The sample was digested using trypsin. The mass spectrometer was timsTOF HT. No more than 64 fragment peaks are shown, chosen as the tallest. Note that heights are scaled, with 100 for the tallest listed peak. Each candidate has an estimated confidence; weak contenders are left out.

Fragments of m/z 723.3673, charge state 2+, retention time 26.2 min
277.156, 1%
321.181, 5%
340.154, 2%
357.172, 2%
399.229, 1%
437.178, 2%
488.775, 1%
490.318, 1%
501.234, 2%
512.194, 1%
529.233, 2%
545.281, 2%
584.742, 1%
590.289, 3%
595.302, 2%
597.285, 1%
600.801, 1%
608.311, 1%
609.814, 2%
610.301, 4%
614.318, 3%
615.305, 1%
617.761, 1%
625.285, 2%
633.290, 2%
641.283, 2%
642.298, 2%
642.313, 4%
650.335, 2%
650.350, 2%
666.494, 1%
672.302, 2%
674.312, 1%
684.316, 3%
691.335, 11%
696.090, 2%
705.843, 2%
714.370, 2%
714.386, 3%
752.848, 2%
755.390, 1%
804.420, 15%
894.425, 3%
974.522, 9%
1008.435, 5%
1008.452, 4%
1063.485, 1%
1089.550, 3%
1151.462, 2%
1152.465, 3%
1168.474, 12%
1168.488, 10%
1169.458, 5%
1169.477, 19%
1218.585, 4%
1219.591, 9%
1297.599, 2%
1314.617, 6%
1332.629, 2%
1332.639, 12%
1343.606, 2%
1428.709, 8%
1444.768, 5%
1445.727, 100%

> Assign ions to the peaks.
y5 = 590.289, y6 +T = 691.335, y7 +I = 804.420, y9 +GI = 974.522, y10 +D = 1089.550, y10²⁺ = 545.281, y11 +E = 1218.585, y11²⁺ = 609.814, y12 +N = 1332.639, b3 +INE = 357.172, b5 +DG = 529.233, b6 +I = 642.313, b7 +I = 755.390, y6-NH3 = 674.312, y11-H2O²⁺ = 600.801, y12-H2O = 1314.617, b3-NH3 = 340.154, b5-NH3 = 512.194, b6-NH3 = 625.285, a6 = 614.318, parent-H2O²⁺ = 714.370, parent = 1445.727

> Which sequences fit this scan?
INEDGIITGRDDK
Probability: 0.99

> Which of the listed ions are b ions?
b3, b5, b6 and b7.